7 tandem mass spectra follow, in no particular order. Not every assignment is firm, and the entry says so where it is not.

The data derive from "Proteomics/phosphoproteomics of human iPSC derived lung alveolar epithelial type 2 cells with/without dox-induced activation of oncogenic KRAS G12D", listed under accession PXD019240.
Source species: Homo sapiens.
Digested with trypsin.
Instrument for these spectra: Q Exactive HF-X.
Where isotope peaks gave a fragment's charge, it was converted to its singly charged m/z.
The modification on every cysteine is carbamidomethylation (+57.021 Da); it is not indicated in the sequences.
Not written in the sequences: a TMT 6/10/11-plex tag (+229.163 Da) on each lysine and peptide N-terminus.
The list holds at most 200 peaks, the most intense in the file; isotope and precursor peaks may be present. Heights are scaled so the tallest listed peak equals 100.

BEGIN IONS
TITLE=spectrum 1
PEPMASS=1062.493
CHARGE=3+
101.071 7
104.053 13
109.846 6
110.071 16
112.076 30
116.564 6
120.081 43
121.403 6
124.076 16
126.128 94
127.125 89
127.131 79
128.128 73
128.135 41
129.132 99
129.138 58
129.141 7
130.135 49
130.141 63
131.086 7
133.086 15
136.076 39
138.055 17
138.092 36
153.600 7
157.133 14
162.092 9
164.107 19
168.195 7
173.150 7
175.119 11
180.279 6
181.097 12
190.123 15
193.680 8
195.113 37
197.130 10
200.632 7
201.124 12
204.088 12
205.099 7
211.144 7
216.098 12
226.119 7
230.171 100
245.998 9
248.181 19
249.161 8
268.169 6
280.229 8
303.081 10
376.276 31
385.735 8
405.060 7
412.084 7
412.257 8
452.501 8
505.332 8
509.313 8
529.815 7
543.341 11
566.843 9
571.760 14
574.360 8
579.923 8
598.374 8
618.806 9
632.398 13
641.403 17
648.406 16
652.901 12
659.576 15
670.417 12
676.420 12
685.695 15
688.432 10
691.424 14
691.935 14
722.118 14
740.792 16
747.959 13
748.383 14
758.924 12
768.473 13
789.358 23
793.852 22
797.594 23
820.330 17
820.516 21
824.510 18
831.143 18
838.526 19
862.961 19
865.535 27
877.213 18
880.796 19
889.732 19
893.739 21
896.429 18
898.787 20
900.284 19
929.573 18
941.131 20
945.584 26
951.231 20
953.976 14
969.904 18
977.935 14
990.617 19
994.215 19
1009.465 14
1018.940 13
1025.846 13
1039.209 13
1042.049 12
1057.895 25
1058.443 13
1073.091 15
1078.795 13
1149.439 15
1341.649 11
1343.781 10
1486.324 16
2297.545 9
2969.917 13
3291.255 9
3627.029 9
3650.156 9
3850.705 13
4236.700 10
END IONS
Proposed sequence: no peptide assigned

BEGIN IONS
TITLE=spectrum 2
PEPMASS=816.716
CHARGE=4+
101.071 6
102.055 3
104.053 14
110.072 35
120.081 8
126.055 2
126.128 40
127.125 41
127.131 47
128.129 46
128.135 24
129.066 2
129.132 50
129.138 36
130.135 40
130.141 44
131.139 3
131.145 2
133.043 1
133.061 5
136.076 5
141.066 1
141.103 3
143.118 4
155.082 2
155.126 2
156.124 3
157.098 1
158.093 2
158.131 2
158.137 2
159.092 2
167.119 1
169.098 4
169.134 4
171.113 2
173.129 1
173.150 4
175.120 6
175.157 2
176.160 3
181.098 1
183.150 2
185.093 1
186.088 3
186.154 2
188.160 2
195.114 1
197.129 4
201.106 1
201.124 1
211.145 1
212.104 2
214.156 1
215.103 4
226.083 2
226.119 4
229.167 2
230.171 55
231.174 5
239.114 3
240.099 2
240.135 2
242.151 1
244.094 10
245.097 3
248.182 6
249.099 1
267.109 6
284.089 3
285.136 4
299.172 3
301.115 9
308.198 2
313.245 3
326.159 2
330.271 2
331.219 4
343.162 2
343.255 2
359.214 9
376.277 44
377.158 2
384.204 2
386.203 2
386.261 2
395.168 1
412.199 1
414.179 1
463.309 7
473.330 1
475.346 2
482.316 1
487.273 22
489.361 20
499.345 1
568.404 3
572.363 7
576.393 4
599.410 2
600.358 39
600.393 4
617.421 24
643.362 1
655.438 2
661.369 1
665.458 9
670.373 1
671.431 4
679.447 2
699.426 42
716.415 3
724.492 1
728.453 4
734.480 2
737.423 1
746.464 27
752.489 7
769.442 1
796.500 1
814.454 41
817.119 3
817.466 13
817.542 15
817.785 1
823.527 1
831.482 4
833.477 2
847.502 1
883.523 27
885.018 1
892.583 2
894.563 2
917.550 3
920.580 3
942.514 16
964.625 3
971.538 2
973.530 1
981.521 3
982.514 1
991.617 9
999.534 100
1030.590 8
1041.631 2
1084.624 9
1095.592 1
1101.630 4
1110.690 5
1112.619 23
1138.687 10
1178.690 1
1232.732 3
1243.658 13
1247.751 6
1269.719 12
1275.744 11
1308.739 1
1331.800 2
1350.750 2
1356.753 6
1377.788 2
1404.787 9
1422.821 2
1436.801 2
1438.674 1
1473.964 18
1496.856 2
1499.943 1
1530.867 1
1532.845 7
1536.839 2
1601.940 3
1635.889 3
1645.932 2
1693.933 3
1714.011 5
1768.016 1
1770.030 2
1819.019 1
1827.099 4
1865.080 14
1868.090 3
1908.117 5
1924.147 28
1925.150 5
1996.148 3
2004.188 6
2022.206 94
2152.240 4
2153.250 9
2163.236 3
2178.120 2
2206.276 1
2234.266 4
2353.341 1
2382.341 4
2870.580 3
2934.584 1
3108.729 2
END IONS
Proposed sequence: EQLVDQGIMPPLKSPAAFHEQIK
Match confidence: high, 99%
Modifications: only the fixed ones
Formula: C140[13C]12H246N33[15N]3O40S
Monoisotopic mass: 3262.8356 Da
From protein: Myocardin-related transcription factor B (MRTFB, Q9ULH7)
Explained peaks: 376.277 = y1, 489.361 = y2, 617.421 = y3, 746.464 = y4, 883.523 = y5, 1030.590 = y6, 1101.630 = y7, 1269.719 = y9, 1356.753 = y10, 1714.011 = y11, 1827.099 = y12, 1924.147 = y13, 2152.240 = y15, 359.214 = b1, 487.273 = b2, 600.358 = b3, 699.426 = b4, 814.454 = b5, 942.514 = b6, 999.534 = b7, 1112.619 = b8, 1243.658 = b9, 1908.117 = b13, 2163.236 = b16, 2234.266 = b17, 599.410 = y3-H2O, 600.393 = y3-NH3, 728.453 = y4-H2O, 670.373 = y10-NH3^2+, 2004.188 = y14-NH3, 981.521 = b7-H2O, 1095.592 = b8-NH3, 1532.845 = b12-H2O, 2870.580 = b22-H2O, 331.219 = a1, 572.363 = a3, 671.431 = a4, 971.538 = a7, 1084.624 = a8, 2206.276 = a17, 141.103 = internal-PA-CO, 143.118 = internal-GI-CO, 157.098 = internal-SP-CO, 158.093 = internal-QG-CO, 167.119 = internal-PP-CO, 169.098 = internal-PA, 171.113 = internal-GI, 183.150 = internal-PL-CO, 185.093 = internal-SP, 186.088 = internal-QG, 195.114 = internal-PP, 211.145 = internal-PL, 214.156 = internal-QL-CO, 215.103 = internal-VD, 239.114 = internal-HE-CO, 240.135 = internal-PAA, 242.151 = internal-QL, 244.094 = internal-DQ, 249.099 = internal-HE-H2O, 267.109 = internal-HE, 285.136 = internal-FH, 299.172 = internal-QGI, 301.115 = internal-DQG, 308.198 = internal-PPL, 343.162 = internal-VDQ, 377.158 = internal-HEQ-H2O, 395.168 = internal-HEQ, 414.179 = internal-FHE, 568.404 = internal-PLK, 655.438 = internal-PLKS, 665.458 = internal-PPLK, 752.489 = internal-PPLKS, 823.527 = internal-PLKSPA, 101.071 = imm Q, 102.055 = imm E, 104.053 = imm M, 110.072 = imm H, 120.081 = imm F, 230.171 = cleaved tag, 126.128 = tag reporter, 127.125 = tag reporter, 127.131 = tag reporter, 128.129 = tag reporter, 128.135 = tag reporter, 129.132 = tag reporter, 129.138 = tag reporter, 130.135 = tag reporter, 130.141 = tag reporter, 131.139 = tag reporter, 131.145 = tag reporter, 231.174 = cleaved tag isotope, 245.097 = internal-DQ isotope, 1925.150 = y13 isotope, 2153.250 = y15 isotope

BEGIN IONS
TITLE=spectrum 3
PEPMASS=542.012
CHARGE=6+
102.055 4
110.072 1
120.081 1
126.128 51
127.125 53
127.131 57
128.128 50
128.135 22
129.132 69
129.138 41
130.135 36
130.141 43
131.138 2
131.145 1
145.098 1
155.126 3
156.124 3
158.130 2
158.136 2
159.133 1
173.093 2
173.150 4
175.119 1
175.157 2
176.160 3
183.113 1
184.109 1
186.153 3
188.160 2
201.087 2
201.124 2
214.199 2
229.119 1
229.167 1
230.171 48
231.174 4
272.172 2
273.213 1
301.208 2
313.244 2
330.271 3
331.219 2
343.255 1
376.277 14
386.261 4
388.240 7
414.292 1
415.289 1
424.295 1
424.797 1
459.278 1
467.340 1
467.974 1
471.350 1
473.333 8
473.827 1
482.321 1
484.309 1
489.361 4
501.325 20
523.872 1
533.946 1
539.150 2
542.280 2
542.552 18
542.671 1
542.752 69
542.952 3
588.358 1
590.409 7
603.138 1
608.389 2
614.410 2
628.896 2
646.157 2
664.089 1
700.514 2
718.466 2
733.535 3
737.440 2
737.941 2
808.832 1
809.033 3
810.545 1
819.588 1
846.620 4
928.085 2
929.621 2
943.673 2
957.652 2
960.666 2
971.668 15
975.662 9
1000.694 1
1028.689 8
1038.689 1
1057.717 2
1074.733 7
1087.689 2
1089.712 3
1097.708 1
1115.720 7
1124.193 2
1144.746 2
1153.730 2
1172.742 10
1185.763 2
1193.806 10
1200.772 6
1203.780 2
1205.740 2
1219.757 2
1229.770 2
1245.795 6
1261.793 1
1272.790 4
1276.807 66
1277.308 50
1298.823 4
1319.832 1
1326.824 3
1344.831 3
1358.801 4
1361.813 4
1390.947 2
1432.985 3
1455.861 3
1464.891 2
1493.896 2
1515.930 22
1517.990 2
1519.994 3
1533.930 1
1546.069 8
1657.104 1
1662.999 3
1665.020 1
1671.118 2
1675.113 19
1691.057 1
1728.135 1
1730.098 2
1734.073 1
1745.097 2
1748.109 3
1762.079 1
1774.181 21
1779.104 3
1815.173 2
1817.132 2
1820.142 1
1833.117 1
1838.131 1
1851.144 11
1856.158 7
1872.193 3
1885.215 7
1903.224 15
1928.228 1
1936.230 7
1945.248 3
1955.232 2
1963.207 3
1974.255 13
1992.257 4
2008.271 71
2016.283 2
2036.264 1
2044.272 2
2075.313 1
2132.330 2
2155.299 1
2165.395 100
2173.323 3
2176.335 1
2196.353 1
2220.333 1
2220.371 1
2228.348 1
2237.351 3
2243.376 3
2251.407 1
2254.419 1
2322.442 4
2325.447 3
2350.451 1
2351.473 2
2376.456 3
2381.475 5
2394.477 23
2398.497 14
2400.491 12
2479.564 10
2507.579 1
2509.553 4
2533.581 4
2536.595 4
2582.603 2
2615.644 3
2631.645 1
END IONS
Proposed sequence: AISAKGMTLVTPLQLLLFASKK
Match confidence: low, 55%
Alternative assignments: another sequence or form [low, 45%]
Explained peaks: 376.277 = y1, 733.535 = y2, 301.208 = b1, 414.292 = b2, 501.325 = b3, 929.621 = b5, 1205.740 = b19-NH3^2+, 273.213 = a1, 473.333 = a3, 120.081 = imm F, 230.171 = cleaved tag, 126.128 = tag reporter, 127.125 = tag reporter, 127.131 = tag reporter, 128.128 = tag reporter, 128.135 = tag reporter, 129.132 = tag reporter, 129.138 = tag reporter, 130.135 = tag reporter, 130.141 = tag reporter, 131.138 = tag reporter, 131.145 = tag reporter, 231.174 = cleaved tag isotope

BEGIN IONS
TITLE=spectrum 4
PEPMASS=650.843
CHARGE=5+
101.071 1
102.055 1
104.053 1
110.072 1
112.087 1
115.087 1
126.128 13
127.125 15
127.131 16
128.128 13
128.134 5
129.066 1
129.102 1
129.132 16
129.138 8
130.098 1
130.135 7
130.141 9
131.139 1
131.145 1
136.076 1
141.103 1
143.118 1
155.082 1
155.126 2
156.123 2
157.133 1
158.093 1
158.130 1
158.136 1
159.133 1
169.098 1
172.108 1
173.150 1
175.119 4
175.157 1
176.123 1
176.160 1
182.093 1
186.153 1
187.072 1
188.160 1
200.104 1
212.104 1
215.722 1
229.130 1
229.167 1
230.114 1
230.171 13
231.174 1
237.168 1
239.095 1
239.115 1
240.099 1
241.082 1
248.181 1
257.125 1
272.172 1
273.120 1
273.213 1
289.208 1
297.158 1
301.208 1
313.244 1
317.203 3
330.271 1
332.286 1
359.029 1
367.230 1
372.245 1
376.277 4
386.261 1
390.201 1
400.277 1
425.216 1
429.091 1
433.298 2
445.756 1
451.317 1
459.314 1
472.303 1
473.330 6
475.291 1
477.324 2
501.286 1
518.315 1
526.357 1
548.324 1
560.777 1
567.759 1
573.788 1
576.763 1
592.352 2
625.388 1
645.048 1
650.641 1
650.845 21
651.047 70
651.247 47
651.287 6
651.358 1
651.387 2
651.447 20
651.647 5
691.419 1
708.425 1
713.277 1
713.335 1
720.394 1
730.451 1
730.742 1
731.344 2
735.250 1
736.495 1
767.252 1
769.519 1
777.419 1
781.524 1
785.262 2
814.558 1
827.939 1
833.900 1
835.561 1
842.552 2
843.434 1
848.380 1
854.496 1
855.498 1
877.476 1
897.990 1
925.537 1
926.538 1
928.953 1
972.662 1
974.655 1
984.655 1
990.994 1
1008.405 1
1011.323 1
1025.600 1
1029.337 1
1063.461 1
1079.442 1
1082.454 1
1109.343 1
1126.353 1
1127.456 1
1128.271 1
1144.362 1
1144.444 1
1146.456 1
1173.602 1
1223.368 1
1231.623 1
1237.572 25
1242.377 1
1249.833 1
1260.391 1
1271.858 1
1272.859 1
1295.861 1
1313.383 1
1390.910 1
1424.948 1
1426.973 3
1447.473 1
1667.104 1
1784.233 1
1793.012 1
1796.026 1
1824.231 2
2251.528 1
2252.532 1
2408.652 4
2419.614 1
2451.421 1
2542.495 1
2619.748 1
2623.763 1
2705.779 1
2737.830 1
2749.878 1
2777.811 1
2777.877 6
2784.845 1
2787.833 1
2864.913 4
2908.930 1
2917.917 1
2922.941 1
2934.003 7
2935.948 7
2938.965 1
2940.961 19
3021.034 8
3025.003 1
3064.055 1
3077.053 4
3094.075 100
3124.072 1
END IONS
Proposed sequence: SPAKPKAVKPKAAKPK
Match confidence: fairly high, 90%
Modifications: only the fixed ones
Formula: C132[13C]28H276N29[15N]7O32
Monoisotopic mass: 3249.1808 Da
From protein: Histone H1.5 (H1-5, P16401)
Explained peaks: 376.277 = y1, 473.330 = y2, 237.168 = y2^2+, 451.317 = y4^2+, 972.662 = y5, 1426.973 = y7, 1784.233 = y8, 2408.652 = y12, 2934.003 = y15, 317.203 = b1, 842.552 = b4, 1824.231 = b9, 2777.877 = b14, 289.208 = a1, 386.261 = a2, 814.558 = a4, 2749.878 = a14, 650.845 = parent^5+, 230.171 = cleaved tag, 126.128 = tag reporter, 127.125 = tag reporter, 127.131 = tag reporter, 128.128 = tag reporter, 128.134 = tag reporter, 129.132 = tag reporter, 129.138 = tag reporter, 130.135 = tag reporter, 130.141 = tag reporter, 131.139 = tag reporter, 131.145 = tag reporter, 231.174 = cleaved tag isotope, 651.047 = parent^5+ isotope, 651.247 = parent^5+ 2nd isotope

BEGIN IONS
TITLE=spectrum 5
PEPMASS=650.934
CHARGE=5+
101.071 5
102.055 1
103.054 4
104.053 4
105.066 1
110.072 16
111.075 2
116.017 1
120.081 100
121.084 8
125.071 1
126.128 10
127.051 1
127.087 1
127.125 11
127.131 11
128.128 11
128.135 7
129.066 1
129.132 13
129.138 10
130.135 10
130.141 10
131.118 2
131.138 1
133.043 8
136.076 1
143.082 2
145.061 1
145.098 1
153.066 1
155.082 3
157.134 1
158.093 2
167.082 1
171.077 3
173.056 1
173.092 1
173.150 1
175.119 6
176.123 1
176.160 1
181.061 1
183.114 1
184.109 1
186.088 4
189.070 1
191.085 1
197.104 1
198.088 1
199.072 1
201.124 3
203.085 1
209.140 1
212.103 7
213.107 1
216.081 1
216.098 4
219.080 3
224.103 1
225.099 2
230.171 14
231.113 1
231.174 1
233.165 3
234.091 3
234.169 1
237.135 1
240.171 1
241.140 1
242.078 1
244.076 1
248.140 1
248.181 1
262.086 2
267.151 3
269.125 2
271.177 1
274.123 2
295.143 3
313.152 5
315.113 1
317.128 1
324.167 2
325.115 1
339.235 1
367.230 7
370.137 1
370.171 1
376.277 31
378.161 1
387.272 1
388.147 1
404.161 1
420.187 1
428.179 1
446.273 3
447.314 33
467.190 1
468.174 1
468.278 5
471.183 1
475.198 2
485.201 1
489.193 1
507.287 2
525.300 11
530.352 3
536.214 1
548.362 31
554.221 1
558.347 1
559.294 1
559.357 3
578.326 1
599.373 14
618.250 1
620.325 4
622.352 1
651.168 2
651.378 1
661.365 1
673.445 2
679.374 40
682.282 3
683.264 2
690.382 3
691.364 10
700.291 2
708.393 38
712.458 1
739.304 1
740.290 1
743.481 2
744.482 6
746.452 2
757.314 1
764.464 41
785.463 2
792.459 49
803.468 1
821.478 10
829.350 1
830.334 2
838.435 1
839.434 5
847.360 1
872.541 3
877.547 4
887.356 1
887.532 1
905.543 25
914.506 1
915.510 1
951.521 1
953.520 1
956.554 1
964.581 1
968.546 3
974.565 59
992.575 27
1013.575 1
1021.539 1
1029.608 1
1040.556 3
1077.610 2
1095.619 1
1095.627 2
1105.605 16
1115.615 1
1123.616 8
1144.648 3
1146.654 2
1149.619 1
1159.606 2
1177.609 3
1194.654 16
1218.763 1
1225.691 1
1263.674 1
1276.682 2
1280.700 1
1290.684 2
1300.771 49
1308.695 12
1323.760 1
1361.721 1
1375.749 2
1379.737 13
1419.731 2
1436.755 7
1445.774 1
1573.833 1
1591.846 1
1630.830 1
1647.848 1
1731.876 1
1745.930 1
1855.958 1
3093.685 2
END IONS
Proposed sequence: unassigned

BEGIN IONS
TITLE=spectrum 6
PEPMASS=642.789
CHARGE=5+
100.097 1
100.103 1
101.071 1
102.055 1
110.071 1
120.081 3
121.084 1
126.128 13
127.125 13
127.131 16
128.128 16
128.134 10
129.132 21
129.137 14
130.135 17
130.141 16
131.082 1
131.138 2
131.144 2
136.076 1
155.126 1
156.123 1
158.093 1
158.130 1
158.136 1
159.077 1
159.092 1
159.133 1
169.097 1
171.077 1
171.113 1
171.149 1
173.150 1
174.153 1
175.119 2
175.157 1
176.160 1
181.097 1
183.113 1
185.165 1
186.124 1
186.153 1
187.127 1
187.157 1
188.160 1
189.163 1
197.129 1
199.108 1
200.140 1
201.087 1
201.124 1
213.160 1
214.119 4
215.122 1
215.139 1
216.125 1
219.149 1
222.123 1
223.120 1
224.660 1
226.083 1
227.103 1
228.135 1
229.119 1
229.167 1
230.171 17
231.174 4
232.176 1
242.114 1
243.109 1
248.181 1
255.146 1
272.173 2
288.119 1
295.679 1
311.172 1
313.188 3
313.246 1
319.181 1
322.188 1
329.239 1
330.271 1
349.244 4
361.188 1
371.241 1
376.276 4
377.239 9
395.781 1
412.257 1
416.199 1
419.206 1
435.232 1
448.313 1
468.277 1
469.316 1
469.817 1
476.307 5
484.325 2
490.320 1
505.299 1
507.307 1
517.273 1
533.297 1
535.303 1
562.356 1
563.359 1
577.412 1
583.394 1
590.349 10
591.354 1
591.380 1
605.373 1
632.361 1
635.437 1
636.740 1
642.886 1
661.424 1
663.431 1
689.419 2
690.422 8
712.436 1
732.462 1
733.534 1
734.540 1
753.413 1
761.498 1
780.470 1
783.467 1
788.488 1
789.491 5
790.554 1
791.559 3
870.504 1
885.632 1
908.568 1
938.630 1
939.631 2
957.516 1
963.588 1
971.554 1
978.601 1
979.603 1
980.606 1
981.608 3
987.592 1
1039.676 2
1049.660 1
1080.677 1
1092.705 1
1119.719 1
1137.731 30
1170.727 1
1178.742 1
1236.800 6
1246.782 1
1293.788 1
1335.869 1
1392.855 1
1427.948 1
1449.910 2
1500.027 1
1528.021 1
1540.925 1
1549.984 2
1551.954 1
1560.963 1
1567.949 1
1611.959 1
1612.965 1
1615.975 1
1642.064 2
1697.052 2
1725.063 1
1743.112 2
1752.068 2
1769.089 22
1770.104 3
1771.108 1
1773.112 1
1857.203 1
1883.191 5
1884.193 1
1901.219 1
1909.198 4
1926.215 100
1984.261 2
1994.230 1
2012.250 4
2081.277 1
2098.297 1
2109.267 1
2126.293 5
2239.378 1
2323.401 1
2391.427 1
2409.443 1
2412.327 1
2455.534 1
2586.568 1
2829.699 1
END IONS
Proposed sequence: VIGKGGKTVNELQNLTSAEVIVPR
Match confidence: fairly high, 90%
Modifications: only the fixed ones
Formula: C134[13C]12H252N35[15N]3O41
Monoisotopic mass: 3208.9116 Da
From protein: Insulin-like growth factor 2 mRNA-binding protein 2 (IGF2BP2, Q9Y6M1)
Explained peaks: 175.119 = y1, 272.173 = y2, 371.241 = y3, 186.124 = y3^2+, 484.325 = y4, 583.394 = y5, 712.436 = y6, 783.467 = y7, 870.504 = y8, 971.554 = y9, 329.239 = b1, 1528.021 = b9, 1642.064 = b10, 2012.250 = b13, 2126.293 = b14, 2239.378 = b15, 1170.727 = b16^2+, 158.093 = y1-NH3, 255.146 = y2-NH3, 448.313 = b5-H2O^2+, 1994.230 = b13-H2O, 2109.267 = b14-NH3, 2323.401 = b16-NH3, 2409.443 = b17-H2O, 1500.027 = a9, 1984.261 = a13, 2098.297 = a14, 101.071 = imm Q, 102.055 = imm E, 230.171 = cleaved tag, 126.128 = tag reporter, 127.125 = tag reporter, 127.131 = tag reporter, 128.128 = tag reporter, 128.134 = tag reporter, 129.132 = tag reporter, 129.137 = tag reporter, 130.135 = tag reporter, 130.141 = tag reporter, 131.138 = tag reporter, 131.144 = tag reporter, 231.174 = cleaved tag isotope, 232.176 = cleaved tag 2nd isotope

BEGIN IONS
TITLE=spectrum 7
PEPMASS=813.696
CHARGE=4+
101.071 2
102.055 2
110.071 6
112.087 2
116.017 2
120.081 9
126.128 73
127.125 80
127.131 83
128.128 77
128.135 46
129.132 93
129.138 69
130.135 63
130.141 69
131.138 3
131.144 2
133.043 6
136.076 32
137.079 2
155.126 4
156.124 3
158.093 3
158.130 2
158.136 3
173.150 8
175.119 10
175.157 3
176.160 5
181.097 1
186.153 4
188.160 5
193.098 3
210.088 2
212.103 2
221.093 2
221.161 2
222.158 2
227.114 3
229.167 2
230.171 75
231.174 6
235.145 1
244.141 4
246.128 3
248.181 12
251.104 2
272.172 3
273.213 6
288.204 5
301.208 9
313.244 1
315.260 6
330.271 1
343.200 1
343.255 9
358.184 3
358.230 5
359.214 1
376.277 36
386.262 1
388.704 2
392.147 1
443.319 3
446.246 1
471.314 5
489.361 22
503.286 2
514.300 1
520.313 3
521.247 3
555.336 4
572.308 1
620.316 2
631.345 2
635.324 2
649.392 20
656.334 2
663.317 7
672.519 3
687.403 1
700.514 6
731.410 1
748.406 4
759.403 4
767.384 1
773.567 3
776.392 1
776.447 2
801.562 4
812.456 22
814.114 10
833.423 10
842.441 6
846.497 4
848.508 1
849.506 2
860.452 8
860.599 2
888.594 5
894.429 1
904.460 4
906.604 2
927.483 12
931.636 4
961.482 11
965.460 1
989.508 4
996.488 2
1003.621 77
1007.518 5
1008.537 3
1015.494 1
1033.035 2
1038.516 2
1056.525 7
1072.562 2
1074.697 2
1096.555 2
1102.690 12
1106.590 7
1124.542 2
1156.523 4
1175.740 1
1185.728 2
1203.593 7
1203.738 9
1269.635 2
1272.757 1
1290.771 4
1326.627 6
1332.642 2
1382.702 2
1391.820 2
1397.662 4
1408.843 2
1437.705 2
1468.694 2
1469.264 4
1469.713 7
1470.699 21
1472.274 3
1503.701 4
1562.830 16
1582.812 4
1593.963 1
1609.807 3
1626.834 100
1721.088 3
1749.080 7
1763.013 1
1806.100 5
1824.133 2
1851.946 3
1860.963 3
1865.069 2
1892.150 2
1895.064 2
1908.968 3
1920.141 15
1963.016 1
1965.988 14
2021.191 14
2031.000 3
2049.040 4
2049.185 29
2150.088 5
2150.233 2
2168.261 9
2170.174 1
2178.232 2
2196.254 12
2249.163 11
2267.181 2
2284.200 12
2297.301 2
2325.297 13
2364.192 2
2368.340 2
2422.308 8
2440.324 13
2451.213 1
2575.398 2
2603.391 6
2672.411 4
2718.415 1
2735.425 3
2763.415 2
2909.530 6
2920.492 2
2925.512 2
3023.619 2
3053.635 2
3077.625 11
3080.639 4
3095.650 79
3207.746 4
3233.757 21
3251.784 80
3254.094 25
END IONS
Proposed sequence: IKTSDVTSTKGNEFEDYCLK
Match confidence: high, 99%
Modifications: only the fixed ones
Formula: C132[13C]16H239N29[15N]4O45S
Monoisotopic mass: 3250.7567 Da
From protein: Probable ATP-dependent RNA helicase DDX6 (DDX6, P26196)
Explained peaks: 376.277 = y1, 489.361 = y2, 649.392 = y3, 927.483 = y5, 1056.525 = y6, 1203.593 = y7, 1332.642 = y8, 1503.701 = y10, 1860.963 = y11, 2049.040 = y13, 2150.088 = y14, 2249.163 = y15, 2364.192 = y16, 2451.213 = y17, 2909.530 = y19, 343.255 = b1, 700.514 = b2, 801.562 = b3, 888.594 = b4, 1003.621 = b5, 1102.690 = b6, 1203.738 = b7, 1290.771 = b8, 1391.820 = b9, 1749.080 = b10, 1806.100 = b11, 1920.141 = b12, 2049.185 = b13, 2196.254 = b14, 2325.297 = b15, 2440.324 = b16, 2603.391 = b17, 2763.415 = b18, 1038.516 = y6-H2O, 1185.728 = b7-H2O, 1272.757 = b8-H2O, 687.403 = b9-H2O^2+, 2178.232 = b14-H2O, 2422.308 = b16-H2O, 315.260 = a1, 672.519 = a2, 773.567 = a3, 860.599 = a4, 1074.697 = a6, 1175.740 = a7, 1721.088 = a10, 1892.150 = a12, 2021.191 = a13, 2168.261 = a14, 2297.301 = a15, 2575.398 = a17, 2735.425 = a18, 3251.784 = parent, 392.147 = internal-FED, 102.055 = imm E, 120.081 = imm F, 133.043 = imm C(cam), 136.076 = imm Y, 230.171 = cleaved tag, 126.128 = tag reporter, 127.125 = tag reporter, 127.131 = tag reporter, 128.128 = tag reporter, 128.135 = tag reporter, 129.132 = tag reporter, 129.138 = tag reporter, 130.135 = tag reporter, 130.141 = tag reporter, 131.138 = tag reporter, 131.144 = tag reporter, 137.079 = imm Y isotope, 231.174 = cleaved tag isotope